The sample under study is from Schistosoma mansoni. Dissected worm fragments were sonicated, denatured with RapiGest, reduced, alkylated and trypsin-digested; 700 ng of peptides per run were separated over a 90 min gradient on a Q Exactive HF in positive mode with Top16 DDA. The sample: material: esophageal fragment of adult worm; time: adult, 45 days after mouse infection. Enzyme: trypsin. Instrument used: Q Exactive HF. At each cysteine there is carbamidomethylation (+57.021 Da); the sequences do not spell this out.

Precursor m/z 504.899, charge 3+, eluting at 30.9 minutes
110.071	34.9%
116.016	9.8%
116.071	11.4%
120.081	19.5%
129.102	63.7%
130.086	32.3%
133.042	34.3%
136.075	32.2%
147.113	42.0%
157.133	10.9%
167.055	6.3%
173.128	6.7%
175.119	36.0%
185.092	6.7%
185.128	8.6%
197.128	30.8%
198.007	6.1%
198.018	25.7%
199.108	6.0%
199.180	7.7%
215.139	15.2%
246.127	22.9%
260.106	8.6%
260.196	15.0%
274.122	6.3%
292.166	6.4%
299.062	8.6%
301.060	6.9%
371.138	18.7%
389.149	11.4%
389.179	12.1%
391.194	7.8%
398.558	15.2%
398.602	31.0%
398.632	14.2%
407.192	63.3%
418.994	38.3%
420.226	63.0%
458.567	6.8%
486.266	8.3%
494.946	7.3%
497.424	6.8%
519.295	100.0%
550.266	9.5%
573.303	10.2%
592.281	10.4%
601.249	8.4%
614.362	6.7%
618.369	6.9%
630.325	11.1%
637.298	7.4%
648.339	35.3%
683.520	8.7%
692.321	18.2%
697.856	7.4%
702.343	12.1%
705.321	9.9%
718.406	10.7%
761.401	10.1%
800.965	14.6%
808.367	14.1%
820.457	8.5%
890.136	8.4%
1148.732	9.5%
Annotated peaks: 147.113 -> y1, 260.196 -> y2, 420.226 -> y3, 519.295 -> y4, 648.339 -> y5, 808.367 -> y6, 292.166 -> b2, 407.192 -> b3, 705.321 -> b6, 129.102 -> y1-H2O, 130.086 -> y1-NH3, 630.325 -> y5-H2O, 389.179 -> b3-H2O, 371.138 -> internal-CEV-H2O, 389.149 -> internal-CEV, 133.042 -> imm(C(cam)), 136.075 -> imm(Y)
Candidates: {"KYDPSNCEVCIK": "99%"}
Molecular formula: C63H101N17O22S2; Explained intensity: 49%; Bonds covered: 8 of 11; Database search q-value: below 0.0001; From protein: Mesencephalic astrocyte-derived neurotrophic factor homolog (G4VJE7); Residues: 23-34; Organism: Schistosoma mansoni